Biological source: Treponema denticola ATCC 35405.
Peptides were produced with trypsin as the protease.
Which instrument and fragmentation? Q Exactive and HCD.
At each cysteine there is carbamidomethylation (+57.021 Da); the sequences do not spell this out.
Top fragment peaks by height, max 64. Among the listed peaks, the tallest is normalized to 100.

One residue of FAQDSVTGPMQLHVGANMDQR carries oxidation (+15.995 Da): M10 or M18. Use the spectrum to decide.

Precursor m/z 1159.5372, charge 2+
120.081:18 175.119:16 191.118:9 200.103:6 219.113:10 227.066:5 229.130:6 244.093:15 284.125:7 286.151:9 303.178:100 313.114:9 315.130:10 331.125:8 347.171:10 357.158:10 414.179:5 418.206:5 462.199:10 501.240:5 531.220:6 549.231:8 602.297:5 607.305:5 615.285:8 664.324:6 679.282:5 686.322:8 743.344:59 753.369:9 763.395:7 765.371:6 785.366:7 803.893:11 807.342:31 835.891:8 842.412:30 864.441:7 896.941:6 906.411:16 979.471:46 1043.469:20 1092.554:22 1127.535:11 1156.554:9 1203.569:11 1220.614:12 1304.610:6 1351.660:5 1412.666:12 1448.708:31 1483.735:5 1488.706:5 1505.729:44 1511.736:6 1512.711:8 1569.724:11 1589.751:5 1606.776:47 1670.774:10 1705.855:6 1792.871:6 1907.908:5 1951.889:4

M18 fits y7+ at 807.342, y8+ at 906.411 and y9+ at 1043.469; the alternative, M10, fails to. M18 bears the modification, and the peptide is FAQDSVTGPMQLHVGANM[+15.9949]DQR.

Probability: 99%
Fragment matches:
m/z 120.081: Imm-F
m/z 175.119: y1+
m/z 191.118: a2+
m/z 219.113: b2+
m/z 286.151: y2-NH3+
m/z 303.178: y2+
m/z 313.114: int QDS-H2O
m/z 315.130: int AQD
m/z 331.125: int QDS
m/z 347.171: b3+
m/z 357.158: int PMQ
m/z 414.179: int GPMQ
m/z 418.206: y3+
m/z 462.199: b4+
m/z 501.240: y4-CH4SO+
m/z 531.220: b5-H2O+
m/z 549.231: b5+
m/z 607.305: int PMQLH
m/z 615.285: y5-CH4SO+
m/z 679.282: y5+
m/z 686.322: y6-CH4SO+
m/z 743.344: y7-CH4SO+
m/z 753.369: y14-CH4SO++
m/z 785.366: y14++
m/z 803.893: y15-CH4SO++
m/z 807.342: y7+
m/z 835.891: y15++
m/z 842.412: y8-CH4SO+
m/z 906.411: y8+
m/z 979.471: y9-CH4SO+
m/z 1043.469: y9+
m/z 1092.554: y10-CH4SO+
m/z 1127.535: p-CH4SO++
m/z 1156.554: y10+
m/z 1220.614: y11-CH4SO+
m/z 1351.660: y12-CH4SO+
m/z 1412.666: b13+
m/z 1448.708: y13-CH4SO+
m/z 1483.735: a14+
m/z 1505.729: y14-CH4SO+
m/z 1511.736: b14+
m/z 1512.711: y13+
m/z 1569.724: y14+
m/z 1606.776: y15-CH4SO+
m/z 1670.774: y15+
m/z 1705.855: y16-CH4SO+
m/z 1792.871: y17-CH4SO+
m/z 1907.908: y18-CH4SO+
m/z 1951.889: b19-CH4SO+